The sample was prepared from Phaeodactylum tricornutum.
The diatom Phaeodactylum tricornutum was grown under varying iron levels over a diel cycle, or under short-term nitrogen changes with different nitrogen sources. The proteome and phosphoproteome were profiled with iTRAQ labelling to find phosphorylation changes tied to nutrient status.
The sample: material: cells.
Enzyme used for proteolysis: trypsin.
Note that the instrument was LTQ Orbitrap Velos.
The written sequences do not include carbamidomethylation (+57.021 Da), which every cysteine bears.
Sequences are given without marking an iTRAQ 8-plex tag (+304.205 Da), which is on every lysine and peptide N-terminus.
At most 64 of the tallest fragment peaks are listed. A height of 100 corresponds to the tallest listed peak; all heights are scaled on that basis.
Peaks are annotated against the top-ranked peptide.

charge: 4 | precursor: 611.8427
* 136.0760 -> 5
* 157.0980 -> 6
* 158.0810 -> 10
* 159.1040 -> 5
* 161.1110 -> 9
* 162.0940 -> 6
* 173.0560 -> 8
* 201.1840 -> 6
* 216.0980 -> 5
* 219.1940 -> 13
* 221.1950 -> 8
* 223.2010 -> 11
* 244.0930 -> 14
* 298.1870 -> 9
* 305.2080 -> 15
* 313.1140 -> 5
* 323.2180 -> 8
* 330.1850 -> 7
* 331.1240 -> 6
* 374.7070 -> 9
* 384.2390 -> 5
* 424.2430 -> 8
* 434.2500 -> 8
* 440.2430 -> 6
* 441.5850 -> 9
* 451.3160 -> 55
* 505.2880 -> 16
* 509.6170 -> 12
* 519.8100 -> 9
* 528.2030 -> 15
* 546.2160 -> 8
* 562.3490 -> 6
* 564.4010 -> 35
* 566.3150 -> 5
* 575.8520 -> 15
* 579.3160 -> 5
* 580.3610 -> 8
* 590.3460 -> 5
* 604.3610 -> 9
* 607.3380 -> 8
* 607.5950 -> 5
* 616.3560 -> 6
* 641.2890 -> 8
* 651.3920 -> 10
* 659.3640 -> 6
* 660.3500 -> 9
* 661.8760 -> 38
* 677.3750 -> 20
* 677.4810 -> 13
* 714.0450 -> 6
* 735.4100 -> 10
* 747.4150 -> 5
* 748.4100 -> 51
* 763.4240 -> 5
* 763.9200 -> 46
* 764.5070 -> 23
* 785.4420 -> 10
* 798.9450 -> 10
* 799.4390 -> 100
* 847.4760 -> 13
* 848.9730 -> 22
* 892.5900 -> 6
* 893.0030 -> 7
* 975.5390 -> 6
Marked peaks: int(GD) (173.0560), y3-H2O²⁺ (330.1850), y4²⁺ (374.7070), y5²⁺ (424.2430), b1 (434.2500), y1 (451.3160), b2 (505.2880), y2-H2O (562.3490), b5²⁺ (575.8520), y2 (580.3610), b3 (604.3610), p-H2O⁴⁺ (607.3380), y3-H2O (659.3640), y3-NH3 (660.3500), b7²⁺ (661.8760), y3 (677.3750), b8²⁺ (735.4100), y4 (748.4100), b9²⁺ (763.9200), b10²⁺ (799.4390), y5 (847.4760), b11²⁺ (848.9730), y7 (975.5390)
First choice: EAVNKGDFGAVAN[Ammonia-loss]EK
P(correct): 0.75